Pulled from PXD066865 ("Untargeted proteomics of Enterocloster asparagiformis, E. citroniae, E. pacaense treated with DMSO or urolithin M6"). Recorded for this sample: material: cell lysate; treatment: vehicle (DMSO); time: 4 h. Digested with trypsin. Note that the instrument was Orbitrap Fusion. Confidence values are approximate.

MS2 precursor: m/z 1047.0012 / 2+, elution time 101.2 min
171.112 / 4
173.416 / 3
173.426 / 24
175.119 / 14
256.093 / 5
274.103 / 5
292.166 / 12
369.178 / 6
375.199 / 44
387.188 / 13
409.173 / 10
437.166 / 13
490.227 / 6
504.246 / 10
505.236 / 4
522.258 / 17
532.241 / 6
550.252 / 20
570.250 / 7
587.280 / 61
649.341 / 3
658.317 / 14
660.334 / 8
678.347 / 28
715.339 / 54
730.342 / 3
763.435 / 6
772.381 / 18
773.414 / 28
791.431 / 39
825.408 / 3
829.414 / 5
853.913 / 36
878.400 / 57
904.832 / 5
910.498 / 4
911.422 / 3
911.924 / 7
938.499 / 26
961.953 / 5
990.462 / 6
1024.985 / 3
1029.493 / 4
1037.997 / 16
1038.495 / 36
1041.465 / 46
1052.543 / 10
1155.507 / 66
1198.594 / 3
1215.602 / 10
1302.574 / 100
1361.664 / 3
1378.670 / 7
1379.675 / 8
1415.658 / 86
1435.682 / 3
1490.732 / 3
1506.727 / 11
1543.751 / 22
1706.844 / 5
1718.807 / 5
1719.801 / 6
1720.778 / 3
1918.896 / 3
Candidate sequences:
- IGTDYKLFNYYGAPDAER (confidence 99%)
Mods: none; Chemical formula: C96H137N23O30; Cleavages seen: 16 of 17; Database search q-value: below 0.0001; Neutral mass: 2091.988 Da
Assigned peaks:
  171.112 b_2+
  175.119 y_1+
  256.093 internal GTD-H2O
  274.103 internal GTD
  292.166 internal YK
  369.178 b_4-H2O+
  375.199 y_3+
  387.188 b_4+
  437.166 internal GTDY
  490.227 y_4+
  522.258 a_5+
  532.241 b_5-H2O+
  550.252 b_5+
  570.250 y_5-NH3+
  587.280 y_5+
  658.317 y_6+
  660.334 b_6-H2O+
  678.347 b_6+
  715.339 y_7+
  763.435 a_7+
  772.381 y_13++
  773.414 b_7-H2O+
  791.431 b_7+
  853.913 y_14++
  878.400 y_8+
  910.498 a_8+
  911.422 y_15++
  938.499 b_8+
  961.953 y_16++
  990.462 y_17++
  1037.997 prec-H2O++
  1038.495 prec-NH3++
  1041.465 y_9+
  1052.543 b_9+
  1155.507 y_10+
  1215.602 b_10+
  1302.574 y_11+
  1378.670 b_11+
  1379.675 b_11+ iso1
  1415.658 y_12+
  1435.682 b_12+
  1506.727 b_13+
  1543.751 y_13+
  1718.807 b_15+
  1719.801 b_15+ iso1
  1918.896 b_17+